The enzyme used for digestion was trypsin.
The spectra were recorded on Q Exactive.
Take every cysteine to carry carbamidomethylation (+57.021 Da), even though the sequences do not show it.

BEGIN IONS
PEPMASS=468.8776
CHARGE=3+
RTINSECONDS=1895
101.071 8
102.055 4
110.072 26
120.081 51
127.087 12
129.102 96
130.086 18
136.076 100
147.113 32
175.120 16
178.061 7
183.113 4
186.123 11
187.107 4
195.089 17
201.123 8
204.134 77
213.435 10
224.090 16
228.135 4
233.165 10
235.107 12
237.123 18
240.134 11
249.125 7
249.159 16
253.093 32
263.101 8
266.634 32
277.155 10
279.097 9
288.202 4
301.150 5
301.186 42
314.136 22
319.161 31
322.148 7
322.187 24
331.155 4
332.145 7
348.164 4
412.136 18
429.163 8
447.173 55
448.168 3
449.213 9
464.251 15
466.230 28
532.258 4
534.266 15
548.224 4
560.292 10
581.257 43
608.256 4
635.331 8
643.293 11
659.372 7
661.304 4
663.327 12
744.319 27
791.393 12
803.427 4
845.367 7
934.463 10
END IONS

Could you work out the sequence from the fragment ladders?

The 3+ precursor at m/z 468.8776 corresponds to a neutral mass of 1403.611 Da.

y ladder from the C-terminus, baseline water + proton = 19.018:
y1 147.113: +128.095 = K
y2 204.134: +57.021 = G
y3 319.161: +115.027 = D
y4 466.230: +147.069 = F
y5 581.257: +115.027 = D
y6 744.319: +163.062 = Y
y7 845.367: +101.048 = T
Gap between the last y ion and the whole peptide (MH+): 559.25 = unidentified residues

b ions read from the N-terminal end; the starting point is a proton (1.007):
b2 195.089: +194.082 = possibly G + H
b3 332.145: +137.056 = H
b4 447.173: +115.028 = D
b6 661.304: +214.131 = possibly L/I + T

Between the cleavages of b 447.173 and y 845.367, by the precursor mass: 113.09 = L/I

These steps get as far as (194.082 Da)HDLTYDFDGK, leaving the gaps open. Each L may be isoleucine.

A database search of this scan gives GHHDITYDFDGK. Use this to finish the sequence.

Gap 194.082 -> GH (194.080)
Total: 1403.611 Da calculated, 1403.611 Da from the precursor.

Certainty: very high
What each peak is: y1 = 147.113, y2 = 204.134, y3 = 319.161, y4 = 466.230, y5 = 581.257, y6 = 744.319, y7 = 845.367, b2 = 195.089, b3 = 332.145, b4 = 447.173, b4++ = 224.090, b6 = 661.304, b6++ = 331.155, y1-H2O = 129.102, y1-NH3 = 130.086, y2-H2O = 186.123, y2-NH3 = 187.107, y3-H2O = 301.150, b3-H2O = 314.136, b4-H2O = 429.163, b6-H2O = 643.293, b6-H2O++ = 322.148, int. DF-CO = 235.107, int. HD = 253.093, int. DF = 263.101, int. YD = 279.097, imm H = 110.072, imm F = 120.081, imm Y = 136.076